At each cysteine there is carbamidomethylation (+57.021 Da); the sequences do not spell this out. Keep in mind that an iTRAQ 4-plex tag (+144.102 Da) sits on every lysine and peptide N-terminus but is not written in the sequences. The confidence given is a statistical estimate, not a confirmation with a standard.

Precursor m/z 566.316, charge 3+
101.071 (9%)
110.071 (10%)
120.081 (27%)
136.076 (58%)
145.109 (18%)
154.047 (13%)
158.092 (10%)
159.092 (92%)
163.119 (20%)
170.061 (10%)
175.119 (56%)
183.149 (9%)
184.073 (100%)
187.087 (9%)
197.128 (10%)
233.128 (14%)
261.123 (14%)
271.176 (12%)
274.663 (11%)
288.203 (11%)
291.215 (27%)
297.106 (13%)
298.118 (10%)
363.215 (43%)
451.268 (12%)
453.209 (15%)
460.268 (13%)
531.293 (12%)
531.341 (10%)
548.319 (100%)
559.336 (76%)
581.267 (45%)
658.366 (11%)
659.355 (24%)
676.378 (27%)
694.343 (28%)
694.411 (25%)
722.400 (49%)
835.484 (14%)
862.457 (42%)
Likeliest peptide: AFPVYLWQPYLR
Match confidence: secure
Other possibilities: nothing close
Elemental formula: C83[13C]3H121N18[15N]O17; Calculated mass: 1695.9259 Da; Bond coverage: 10 of 11; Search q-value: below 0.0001; Protein match: Protein Niban 1 (Niban1, Q3UW53); Species: Mus musculus; Neutral mass: 1695.926 Da; Order not fixed by the main ion series: A1-F2
Assigned peaks: 101.071 [imm. Q], 120.081 [imm. F], 136.076 [imm. Y], 145.109 [cleaved tag], 158.092 [y1-17], 159.092 [imm. W], 175.119 [y1], 197.128 [int. PV], 233.128 [int. PY-28], 261.123 [int. PY], 271.176 [y2-17], 274.663 [y4(2+)], 288.203 [y2], 363.215 [b2], 451.268 [y3], 460.268 [b3], 531.293 [y4-17], 531.341 [a4], 548.319 [y4], 559.336 [b4], 659.355 [y5-17], 676.378 [y5], 722.400 [b5], 835.484 [b6], 862.457 [y6]

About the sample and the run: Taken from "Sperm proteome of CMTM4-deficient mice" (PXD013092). Sampled organism(s): Mus musculus. Sample details: material: sperm; itraq mix: Cmtm4 knockout and wild type. Protein digestion was performed with trypsin. Acquired on Q Exactive.